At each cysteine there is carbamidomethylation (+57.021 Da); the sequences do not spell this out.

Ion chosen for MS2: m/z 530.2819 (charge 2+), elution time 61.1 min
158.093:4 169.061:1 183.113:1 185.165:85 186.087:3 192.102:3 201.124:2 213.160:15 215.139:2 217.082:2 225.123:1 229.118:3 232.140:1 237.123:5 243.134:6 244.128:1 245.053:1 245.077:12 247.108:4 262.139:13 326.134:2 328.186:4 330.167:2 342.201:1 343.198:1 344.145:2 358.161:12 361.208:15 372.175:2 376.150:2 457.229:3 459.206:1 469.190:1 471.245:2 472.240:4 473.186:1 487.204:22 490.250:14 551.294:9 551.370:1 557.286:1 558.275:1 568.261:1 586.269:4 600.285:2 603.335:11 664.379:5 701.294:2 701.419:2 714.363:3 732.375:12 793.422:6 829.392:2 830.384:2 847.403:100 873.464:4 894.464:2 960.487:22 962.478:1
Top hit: VIDEIEVDK
Estimated confidence: almost certain
Modified residues: none
Chemical formula: C46H78N10O18
Matched intensity: 84%
Protein: DUF2795 domain-containing protein (aq_600, O66859)
Protein's organism: Aquifex aeolicus
Stretches of unproven order: D8-K9
Assignments:
185.165 → a2
201.124 → int ID-CO
213.160 → b2
215.139 → int EI-CO
217.082 → int DE-CO
225.123 → int EI-H2O
229.118 → int ID
243.134 → int EI
244.128 → y2-H2O
245.077 → int DE
262.139 → y2
326.134 → int EVD-H2O
328.186 → b3
342.201 → int IEV
343.198 → y3-H2O
344.145 → int EVD
358.161 → int IDE
361.208 → y3
372.175 → int EIE
457.229 → b4
471.245 → int IDEI
472.240 → y4-H2O
487.204 → int DEIE
490.250 → y4
603.335 → y5
714.363 → y6-H2O
732.375 → y6
829.392 → y7-H2O
830.384 → y7-NH3
847.403 → y7
960.487 → y8

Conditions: Sample origin: Aquifex aeolicus. Sample details: strain: VF5; material: cells; medium: SME mineral medium with thiosulfate under H2/CO2; time: late exponential phase; extract: total protein extract (5% SDS), S-Trap digestion. Cleaved with trypsin. Tandem mass spectra were obtained on Q Exactive by means of HCD fragmentation.